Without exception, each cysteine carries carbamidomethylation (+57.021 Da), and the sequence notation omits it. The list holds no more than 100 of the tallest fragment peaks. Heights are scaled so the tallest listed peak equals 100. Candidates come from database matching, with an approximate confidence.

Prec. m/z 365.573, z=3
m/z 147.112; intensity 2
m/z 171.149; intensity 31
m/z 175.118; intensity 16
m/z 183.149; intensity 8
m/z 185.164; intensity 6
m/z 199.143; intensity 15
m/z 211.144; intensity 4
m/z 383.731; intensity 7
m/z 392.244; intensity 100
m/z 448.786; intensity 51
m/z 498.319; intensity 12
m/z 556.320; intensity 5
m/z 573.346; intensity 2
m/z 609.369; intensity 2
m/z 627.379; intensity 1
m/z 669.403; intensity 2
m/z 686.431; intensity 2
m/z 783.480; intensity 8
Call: VVIPIELRR
ID confidence: 0.99
Alternative assignments: none
Calculated mass: 1093.6972 Da; Explained intensity: 97%; Backbone bonds with an ion: 6 of 8; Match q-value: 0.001
Fragment assignments: 175.118 y1, 573.346 y4, 686.431 y5, 783.480 y6, 392.244 y6^2, 448.786 y7^2, 498.319 y8^2, 199.143 b2, 556.320 y4-NH3, 669.403 y5-NH3, 383.731 y6-NH3^2, 171.149 a2, 183.149 int. IP-CO, 211.144 int. IP, 609.369 int. PIELR

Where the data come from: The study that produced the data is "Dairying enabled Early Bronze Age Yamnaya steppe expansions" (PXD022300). The proteins had been digested by trypsin. MS used: Q Exactive HF.